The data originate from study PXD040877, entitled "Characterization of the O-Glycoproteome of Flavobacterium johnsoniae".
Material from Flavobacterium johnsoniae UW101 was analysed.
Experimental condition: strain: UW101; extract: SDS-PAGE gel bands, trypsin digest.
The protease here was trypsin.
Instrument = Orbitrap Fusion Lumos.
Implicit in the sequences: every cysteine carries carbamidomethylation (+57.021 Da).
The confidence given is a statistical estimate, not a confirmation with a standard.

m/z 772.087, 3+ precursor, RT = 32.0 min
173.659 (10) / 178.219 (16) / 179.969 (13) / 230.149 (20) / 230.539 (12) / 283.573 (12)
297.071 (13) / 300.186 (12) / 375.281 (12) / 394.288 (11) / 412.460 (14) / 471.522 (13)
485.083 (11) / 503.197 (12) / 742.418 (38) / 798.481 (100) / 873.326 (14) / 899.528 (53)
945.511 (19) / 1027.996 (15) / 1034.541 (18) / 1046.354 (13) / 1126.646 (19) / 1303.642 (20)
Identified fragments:
798.481 → y7
899.528 → y8
1126.646 → y10
230.149 → b2
945.511 → b8
1034.541 → y18-NH3^2
Matches:
1) TKQINFNVENNITPQALNKK, 90%
PTMs: none
Elemental formula: C101H168N30O32
Calculated mass: 2313.2441 Da
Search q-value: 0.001
Taxon: Flavobacterium johnsoniae
Order taken from the database: T1-K2, Q3-V8, E9-N10, N11-I12, P14-K20